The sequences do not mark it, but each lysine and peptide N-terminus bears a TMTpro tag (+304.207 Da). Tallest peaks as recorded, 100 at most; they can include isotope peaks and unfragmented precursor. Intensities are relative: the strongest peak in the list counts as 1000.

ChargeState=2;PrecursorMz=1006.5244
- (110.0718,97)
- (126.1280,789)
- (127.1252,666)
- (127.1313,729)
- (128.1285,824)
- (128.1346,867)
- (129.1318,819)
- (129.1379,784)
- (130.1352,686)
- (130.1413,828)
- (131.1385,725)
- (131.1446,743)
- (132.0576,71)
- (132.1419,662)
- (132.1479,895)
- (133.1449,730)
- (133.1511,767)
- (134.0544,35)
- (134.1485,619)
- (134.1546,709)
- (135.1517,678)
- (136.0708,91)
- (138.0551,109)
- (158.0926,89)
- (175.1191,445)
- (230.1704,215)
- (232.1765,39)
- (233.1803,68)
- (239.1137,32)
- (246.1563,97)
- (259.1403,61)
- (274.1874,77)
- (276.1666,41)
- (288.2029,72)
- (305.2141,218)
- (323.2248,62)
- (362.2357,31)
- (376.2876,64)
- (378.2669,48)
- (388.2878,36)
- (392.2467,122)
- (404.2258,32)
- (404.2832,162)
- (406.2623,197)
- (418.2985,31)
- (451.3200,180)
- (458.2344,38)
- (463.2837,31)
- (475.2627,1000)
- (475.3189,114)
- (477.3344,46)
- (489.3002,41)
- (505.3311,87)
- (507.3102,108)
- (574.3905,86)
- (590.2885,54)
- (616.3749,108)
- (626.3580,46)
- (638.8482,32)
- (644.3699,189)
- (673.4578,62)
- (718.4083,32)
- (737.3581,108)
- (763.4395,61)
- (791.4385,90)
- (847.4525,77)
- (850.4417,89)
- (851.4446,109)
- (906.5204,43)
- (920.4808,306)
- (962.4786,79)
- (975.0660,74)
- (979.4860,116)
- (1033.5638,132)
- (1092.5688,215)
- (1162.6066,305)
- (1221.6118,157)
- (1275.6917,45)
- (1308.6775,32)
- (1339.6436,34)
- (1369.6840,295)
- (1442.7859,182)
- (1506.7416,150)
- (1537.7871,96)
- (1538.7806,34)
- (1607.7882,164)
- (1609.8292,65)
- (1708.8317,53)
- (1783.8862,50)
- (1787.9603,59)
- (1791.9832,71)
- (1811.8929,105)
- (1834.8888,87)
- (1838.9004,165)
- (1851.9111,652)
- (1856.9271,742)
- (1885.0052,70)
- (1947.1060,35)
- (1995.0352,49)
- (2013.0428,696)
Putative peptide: TTHFEIEIFDAQTR
How sure: confident
Modified residues: only the fixed ones | Elemental formula: C84[13C]7H139N21[15N]2O28 | Bond coverage: 13 of 13 | Protein: Trans-2,3-enoyl-CoA reductase-like (TECRL, Q5HYJ1) | Precursor neutral mass: 2011.034 Da
Interpreted peaks: 175.1191 [y1], 276.1666 [y2], 404.2258 [y3], 475.2627 [y4], 590.2885 [y5], 737.3581 [y6], 850.4417 [y7], 979.4860 [y8], 1092.5688 [y9], 1221.6118 [y10], 406.2623 [b1], 507.3102 [b2], 644.3699 [b3], 791.4385 [b4], 920.4808 [b5], 1033.5638 [b6], 1162.6066 [b7], 1275.6917 [b8], 1537.7871 [b10], 158.0926 [y1-NH3], 259.1403 [y2-NH3], 458.2344 [y4-NH3], 489.3002 [b2-H2O], 626.3580 [b3-H2O], 378.2669 [a1], 616.3749 [a3], 763.4395 [a4], 110.0718 [imm H], 305.2141 [tag ion], 126.1280 [reporter ion], 127.1252 [reporter ion], 127.1313 [reporter ion], 128.1285 [reporter ion], 128.1346 [reporter ion], 129.1318 [reporter ion], 129.1379 [reporter ion], 130.1352 [reporter ion], 130.1413 [reporter ion], 131.1385 [reporter ion], 131.1446 [reporter ion], 132.1419 [reporter ion], 132.1479 [reporter ion], 133.1449 [reporter ion], 133.1511 [reporter ion], 134.1485 [reporter ion], 134.1546 [reporter ion], 135.1517 [reporter ion], 1538.7806 [b10 13C]

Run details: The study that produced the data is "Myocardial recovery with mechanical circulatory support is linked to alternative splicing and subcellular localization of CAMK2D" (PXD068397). The analysed material came from Homo sapiens. Protease used: trypsin. Which instrument? Q Exactive HF-X. Note that fragments of known charge are reported as if singly charged.